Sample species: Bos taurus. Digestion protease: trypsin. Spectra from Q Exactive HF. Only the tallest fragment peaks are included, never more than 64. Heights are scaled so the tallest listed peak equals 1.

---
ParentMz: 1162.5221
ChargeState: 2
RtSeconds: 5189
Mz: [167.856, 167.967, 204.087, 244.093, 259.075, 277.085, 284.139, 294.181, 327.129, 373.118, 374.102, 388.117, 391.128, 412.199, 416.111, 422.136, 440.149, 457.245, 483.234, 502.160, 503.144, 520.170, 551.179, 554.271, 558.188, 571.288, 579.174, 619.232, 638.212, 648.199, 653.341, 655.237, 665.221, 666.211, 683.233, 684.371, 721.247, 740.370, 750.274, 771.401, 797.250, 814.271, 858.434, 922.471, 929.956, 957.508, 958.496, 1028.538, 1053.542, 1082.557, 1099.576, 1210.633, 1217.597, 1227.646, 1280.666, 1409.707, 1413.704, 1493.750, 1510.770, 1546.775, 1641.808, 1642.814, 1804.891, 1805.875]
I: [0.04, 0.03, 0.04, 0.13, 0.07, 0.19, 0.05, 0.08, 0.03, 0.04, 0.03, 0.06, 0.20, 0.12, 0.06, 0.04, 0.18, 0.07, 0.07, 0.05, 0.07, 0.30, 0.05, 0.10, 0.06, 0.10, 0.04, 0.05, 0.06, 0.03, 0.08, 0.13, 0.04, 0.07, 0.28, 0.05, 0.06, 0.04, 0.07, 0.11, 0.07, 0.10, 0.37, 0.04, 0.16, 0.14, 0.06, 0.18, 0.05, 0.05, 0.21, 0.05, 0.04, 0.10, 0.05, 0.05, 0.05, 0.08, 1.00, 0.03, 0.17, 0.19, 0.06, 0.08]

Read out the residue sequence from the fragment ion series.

For precursor m/z 1162.5221 and charge 2+: neutral mass 2323.030 Da.

Reading the y ions from the C-terminus, with water plus a proton (19.018) as the start:
y2 294.181: +275.163 = a mass that would fit F + K
y3 457.245: +163.064 = Y
y4 571.288: +114.043 = N
y5 684.371: +113.083 = L/I
y6 771.401: +87.030 = S
y7 858.434: +87.033 = S
y8 957.508: +99.074 = V
y9 1028.538: +71.030 = A
y10 1099.576: +71.038 = A
y11 1227.646: +128.070 = Q
y13 1510.770: +283.124 = a mass that would fit P + W
y14 1641.808: +131.038 = M
From the last y ion up to MH+: 682.23 = a stretch of undetermined residues

b series from the N-terminal end, starting value H+ (1.007):
b2 244.093: +243.086 = a mass that would fit D + Q, or E + N, or G + W
b3 391.128: +147.035 = M(+15.99)
b4 520.170: +129.042 = E
b5 683.233: +163.063 = Y
b6 814.271: +131.038 = M

Sequence with mass gaps: [243.086 Da]M(+15.99)EYM[283.124 Da]QAAVSSLNY[275.163 Da]. Mass does not tell L from I, so L stands for either.

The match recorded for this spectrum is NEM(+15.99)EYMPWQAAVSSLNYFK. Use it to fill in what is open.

NE accounts for the 243.086 gap (calc. 243.086).
PW accounts for the 283.124 gap (calc. 283.132).
FK accounts for the 275.163 gap (calc. 275.163).
Calculated mass 2323.029 Da; observed 2323.030 Da.

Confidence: very high
Assignments:
244.093,b2
259.075,int. EM(+15.99)-18
277.085,int. EM(+15.99)
284.139,int. PW
294.181,y2
327.129,b3-64
373.118,b3-18
374.102,b3-17
391.128,b3
412.199,int. PWQ
422.136,int. M(+15.99)EY-18
440.149,int. M(+15.99)EY
457.245,y3
483.234,int. PWQA
502.160,b4-18
503.144,b4-17
520.170,b4
554.271,int. PWQAA
571.288,y4
619.232,b5-64
653.341,int. PWQAAV
655.237,a5
665.221,b5-18
666.211,b5-17
683.233,b5
684.371,y5
750.274,b6-64
771.401,y6
797.250,b6-17
814.271,b6
858.434,y7
957.508,y8
1028.538,y9
1082.557,y10-17
1099.576,y10
1227.646,y11
1413.704,y12
1493.750,y13-17
1510.770,y13
1641.808,y14
1642.814,y14 isotope